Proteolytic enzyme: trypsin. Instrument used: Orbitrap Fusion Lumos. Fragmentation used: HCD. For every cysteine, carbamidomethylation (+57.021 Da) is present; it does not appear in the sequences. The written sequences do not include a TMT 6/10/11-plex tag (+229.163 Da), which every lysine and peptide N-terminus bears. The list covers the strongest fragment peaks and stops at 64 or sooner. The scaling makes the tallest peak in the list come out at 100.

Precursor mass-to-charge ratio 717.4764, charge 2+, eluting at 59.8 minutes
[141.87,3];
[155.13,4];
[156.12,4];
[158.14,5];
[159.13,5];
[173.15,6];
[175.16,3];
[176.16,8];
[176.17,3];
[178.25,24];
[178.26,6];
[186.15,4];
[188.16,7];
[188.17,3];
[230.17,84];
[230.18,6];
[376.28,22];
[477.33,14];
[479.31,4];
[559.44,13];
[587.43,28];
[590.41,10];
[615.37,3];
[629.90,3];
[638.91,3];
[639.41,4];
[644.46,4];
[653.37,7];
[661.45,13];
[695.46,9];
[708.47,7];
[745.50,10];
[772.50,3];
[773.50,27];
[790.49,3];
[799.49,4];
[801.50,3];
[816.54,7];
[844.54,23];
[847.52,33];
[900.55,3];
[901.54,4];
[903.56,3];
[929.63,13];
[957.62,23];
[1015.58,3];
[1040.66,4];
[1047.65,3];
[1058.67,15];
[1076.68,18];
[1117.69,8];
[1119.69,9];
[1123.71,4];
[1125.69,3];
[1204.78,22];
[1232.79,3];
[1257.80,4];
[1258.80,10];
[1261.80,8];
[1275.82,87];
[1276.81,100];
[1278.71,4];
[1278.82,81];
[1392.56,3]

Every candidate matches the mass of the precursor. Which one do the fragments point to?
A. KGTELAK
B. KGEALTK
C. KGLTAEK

(B)

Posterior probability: 99%
Interpreted peaks: [(376.28, "y_1"), (477.33, "y_2"), (590.41, "y_3"), (661.45, "y_4"), (790.49, "y_5"), (847.52, "y_6"), (587.43, "b_1"), (644.46, "b_2"), (773.50, "b_3"), (844.54, "b_4"), (957.62, "b_5"), (479.31, "b_5^2"), (1058.67, "b_6"), (1040.66, "b_6-H2O"), (559.44, "a_1"), (745.50, "a_3"), (816.54, "a_4"), (929.63, "a_5"), (708.47, "precursor-H2O^2"), (230.17, "intact tag")]